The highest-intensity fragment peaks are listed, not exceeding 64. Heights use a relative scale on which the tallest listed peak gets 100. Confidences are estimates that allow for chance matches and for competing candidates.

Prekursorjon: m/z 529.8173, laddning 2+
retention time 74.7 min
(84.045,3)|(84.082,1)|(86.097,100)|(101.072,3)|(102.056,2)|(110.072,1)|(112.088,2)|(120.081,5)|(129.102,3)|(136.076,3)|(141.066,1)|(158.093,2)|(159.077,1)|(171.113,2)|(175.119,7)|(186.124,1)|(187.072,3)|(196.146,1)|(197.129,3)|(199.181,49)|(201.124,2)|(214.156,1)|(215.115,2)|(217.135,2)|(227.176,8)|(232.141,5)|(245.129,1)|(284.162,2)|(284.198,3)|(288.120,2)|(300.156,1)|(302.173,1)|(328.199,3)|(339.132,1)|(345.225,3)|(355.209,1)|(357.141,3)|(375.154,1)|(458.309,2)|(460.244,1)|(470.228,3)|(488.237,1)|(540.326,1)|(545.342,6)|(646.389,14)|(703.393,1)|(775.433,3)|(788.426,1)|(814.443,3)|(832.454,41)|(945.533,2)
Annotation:
175.12	y1 +R
345.23	y3 +AV
458.31	y4 +I
832.45	y8
945.53	y9 +L
227.18	b2 +IL
158.09	y1-NH3
328.20	y3-NH3
814.44	y8-H2O
199.18	a2
171.11	internal-AV
284.20	internal-IAV
300.16	internal-DIA
375.15	internal-ATSD
86.10	imm L/I
112.09	imm R-NH3
Proposed peptides:
  ILATSDIAVR 95%
Formula: C46H83N13O15
Calculated monoisotopic mass: 1057.6132 Da
Precursor error: +6.5 ppm
Bonds covered: 5 of 9
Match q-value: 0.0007
Protein match: Dynein axonemal intermediate chain 7 (DNAI7, Q6TDU7)
Location: 242-251
Neutral mass: 1057.620 Da
Order taken from the database: A3-D6, A8-V9

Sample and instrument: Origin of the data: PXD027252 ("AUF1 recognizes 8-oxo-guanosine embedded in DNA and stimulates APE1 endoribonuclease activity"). Sample: Homo sapiens. The proteins underwent trypsin digestion. Fragmentation: HCD; instrument: Q Exactive.